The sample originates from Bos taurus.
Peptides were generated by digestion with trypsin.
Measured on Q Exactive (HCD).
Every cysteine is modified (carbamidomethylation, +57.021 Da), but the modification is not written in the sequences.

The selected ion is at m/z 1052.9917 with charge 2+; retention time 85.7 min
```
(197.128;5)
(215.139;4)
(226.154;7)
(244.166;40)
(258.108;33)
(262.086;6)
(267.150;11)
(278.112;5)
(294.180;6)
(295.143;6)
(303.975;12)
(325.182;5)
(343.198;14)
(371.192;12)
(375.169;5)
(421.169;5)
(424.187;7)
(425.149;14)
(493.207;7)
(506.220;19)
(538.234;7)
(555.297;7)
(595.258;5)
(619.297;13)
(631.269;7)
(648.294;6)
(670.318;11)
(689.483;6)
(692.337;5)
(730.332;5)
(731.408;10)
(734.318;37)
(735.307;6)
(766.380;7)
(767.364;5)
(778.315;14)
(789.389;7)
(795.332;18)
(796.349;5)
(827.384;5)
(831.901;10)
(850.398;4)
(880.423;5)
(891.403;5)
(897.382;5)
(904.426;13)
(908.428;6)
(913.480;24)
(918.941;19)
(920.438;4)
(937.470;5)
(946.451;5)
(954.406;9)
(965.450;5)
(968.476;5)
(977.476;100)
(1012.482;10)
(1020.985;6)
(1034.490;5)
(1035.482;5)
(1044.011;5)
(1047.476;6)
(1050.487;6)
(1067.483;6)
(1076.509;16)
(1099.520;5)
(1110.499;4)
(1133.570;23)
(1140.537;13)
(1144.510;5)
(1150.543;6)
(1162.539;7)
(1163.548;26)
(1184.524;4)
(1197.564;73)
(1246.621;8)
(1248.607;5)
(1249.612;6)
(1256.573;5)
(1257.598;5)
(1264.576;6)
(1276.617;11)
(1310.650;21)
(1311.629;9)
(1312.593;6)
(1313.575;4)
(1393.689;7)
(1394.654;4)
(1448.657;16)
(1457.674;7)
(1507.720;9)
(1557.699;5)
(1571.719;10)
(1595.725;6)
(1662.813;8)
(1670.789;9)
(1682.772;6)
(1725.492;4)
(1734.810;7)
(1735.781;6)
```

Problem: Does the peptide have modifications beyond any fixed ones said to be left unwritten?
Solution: Affirmative: oxidation on M7 and oxidation on M15.

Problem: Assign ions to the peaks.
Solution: 244.166 -> y2 +PK, 506.220 -> y4 +M(ox)D, 766.380 -> y6 +FI, 880.423 -> y7 +N, 977.476 -> y8 +P, 1140.537 -> y9 +Y, 1197.564 -> y10 +G, 1310.650 -> y11 +I, 1457.674 -> y12 +M(ox), 1571.719 -> y13 +N, 1734.810 -> y14 +Y, 258.108 -> b3 +ADA, 371.192 -> b4 +I, 648.294 -> b6 +YN, 795.332 -> b7 +M(ox), 908.428 -> b8 +I, 965.450 -> b9 +G, 226.154 -> y2-H2O, 913.480 -> y8-CH4SO, 1393.689 -> y12-CH4SO, 1507.720 -> y13-CH4SO, 1670.789 -> y14-CH4SO, 631.269 -> b6-NH3, 778.315 -> b7-NH3, 891.403 -> b8-NH3, 1110.499 -> b10-H2O, 343.198 -> a4, 1020.985 -> prec-CH4SO++, 375.169 -> int(NM(ox)I), 425.149 -> int(YNM(ox)), 538.234 -> int(IYNM(ox)), 734.318 -> int(PNFIM(ox)D)

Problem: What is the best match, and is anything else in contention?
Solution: ADAIYNM(ox)IGYPNFIM(ox)DPK
Estimated probability: 99%